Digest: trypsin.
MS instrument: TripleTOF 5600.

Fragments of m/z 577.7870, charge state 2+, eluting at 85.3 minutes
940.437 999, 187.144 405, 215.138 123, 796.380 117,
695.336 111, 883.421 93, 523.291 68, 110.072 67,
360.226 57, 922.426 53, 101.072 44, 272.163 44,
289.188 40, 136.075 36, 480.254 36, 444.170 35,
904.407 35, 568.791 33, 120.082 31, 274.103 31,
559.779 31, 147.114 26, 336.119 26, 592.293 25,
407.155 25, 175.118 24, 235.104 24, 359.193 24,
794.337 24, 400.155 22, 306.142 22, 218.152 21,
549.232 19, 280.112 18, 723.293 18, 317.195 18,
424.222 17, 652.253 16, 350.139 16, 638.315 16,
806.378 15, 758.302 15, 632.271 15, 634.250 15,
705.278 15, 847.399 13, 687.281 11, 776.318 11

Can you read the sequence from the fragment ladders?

At charge 2+, a precursor m/z of 577.7870 gives a neutral mass of 1153.559 Da.

The y series goes from the C-terminus, and its starting value is water plus a proton (19.018):
y1 147.114: +128.096 = K
y2 218.152: +71.038 = A
y3 289.188: +71.036 = A
y4 360.226: +71.038 = A
y5 523.291: +163.065 = Y
y6 638.315: +115.024 = D
y7 695.336: +57.021 = G
y8 796.380: +101.044 = T
y9 883.421: +87.041 = S
y10 940.437: +57.016 = G
Remaining mass between the last y ion and MH+: 214.13 = a gap, perhaps L/I + T

Reading the b ions from the N-terminus, with a proton (1.007) as the start:
b2 215.138: +214.131 = a gap, perhaps L/I + T
b3 272.163: +57.025 = G
b4 359.193: +87.030 = S

Combined: [gap 214.131]GSTGDYAAAK. These steps give only the mass of each gap.

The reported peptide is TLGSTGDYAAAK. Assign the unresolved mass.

TL weighs 214.132, for the gap of 214.131.
Total: 1153.562 Da calculated, 1153.559 Da from the precursor.

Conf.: 99%
Fragment assignments:
136.08: immonium Y
147.11: y1
187.14: a2
215.14: b2
218.15: y2
272.16: b3
274.10: internal TGD
289.19: y3
336.12: internal GDY
359.19: b4
360.23: y4
407.16: internal GDYA
523.29: y5
568.79: precursor-18^2
638.32: y6
695.34: y7
796.38: y8
883.42: y9
922.43: y10-18
940.44: y10